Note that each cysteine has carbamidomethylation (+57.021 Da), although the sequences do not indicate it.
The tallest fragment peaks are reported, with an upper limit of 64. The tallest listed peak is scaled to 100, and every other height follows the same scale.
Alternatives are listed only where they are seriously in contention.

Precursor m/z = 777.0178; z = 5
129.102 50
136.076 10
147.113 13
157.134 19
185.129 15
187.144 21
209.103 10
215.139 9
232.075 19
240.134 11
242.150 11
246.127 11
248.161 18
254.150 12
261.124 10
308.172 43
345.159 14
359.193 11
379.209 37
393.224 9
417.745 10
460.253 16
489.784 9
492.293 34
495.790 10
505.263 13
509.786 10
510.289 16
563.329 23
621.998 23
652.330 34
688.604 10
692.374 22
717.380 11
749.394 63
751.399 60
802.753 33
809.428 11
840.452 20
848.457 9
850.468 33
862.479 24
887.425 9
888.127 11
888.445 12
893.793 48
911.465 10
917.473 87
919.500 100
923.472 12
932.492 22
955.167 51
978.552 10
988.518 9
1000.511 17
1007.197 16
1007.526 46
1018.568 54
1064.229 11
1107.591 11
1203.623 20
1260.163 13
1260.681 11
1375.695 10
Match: VAHALAEGLGVIACIGEKLDEREAGITEKVVFEQTK
Conf.: high, 99%
Molecular formula: C170H282N46O55S
Matched intensity: 82%
Organism: Homo sapiens
Precursor neutral mass: 3880.053 Da
Order not fixed by the main ion series: V1-H3, G16-D20, E21-E28, E33-Q34
What each peak is:
129.102 50 y(1)-H2O
136.076 10 none
147.113 13 y(1)
157.134 19 internal AL-CO
185.129 15 internal AL
187.144 21 internal IT-CO
209.103 10 internal AH
215.139 9 internal IT
232.075 19 internal AC
240.134 11 none
242.150 11 internal AGI
246.127 11 none
248.161 18 y(2)
254.150 12 none
261.124 10 none
308.172 43 b(3)
345.159 14 internal IAC
359.193 11 y(3)-NH3
379.209 37 b(4)
393.224 9 internal AHAL
417.745 10 none
460.253 16 b(10)²⁺
489.784 9 y(8)²⁺
492.293 34 b(5)
495.790 10 none
505.263 13 y(4)
509.786 10 b(11)²⁺
510.289 16 none
563.329 23 b(6)
621.998 23 y(16)³⁺
652.330 34 y(5)
688.604 10 none
692.374 22 b(7)
717.380 11 none
749.394 63 b(8)
751.399 60 y(6)
802.753 33 y(21)³⁺
809.428 11 none
840.452 20 y(22)³⁺
848.457 9 none
850.468 33 y(7)
862.479 24 b(9)
887.425 9 none
888.127 11 none
888.445 12 none
893.793 48 y(23)³⁺
911.465 10 none
917.473 87 y(24)³⁺
919.500 100 b(10)
923.472 12 none
932.492 22 y(16)²⁺
955.167 51 y(25)³⁺
978.552 10 none
988.518 9 none
1000.511 17 none
1007.197 16 y(27)³⁺
1007.526 46 y(27)³⁺ iso1
1018.568 54 b(11)
1064.229 11 none
1107.591 11 none
1203.623 20 y(21)²⁺
1260.163 13 y(22)²⁺
1260.681 11 none
1375.695 10 y(24)²⁺

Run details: Material from Homo sapiens was analysed. Protein cleavage by trypsin. Precursor fragmentation: HCD.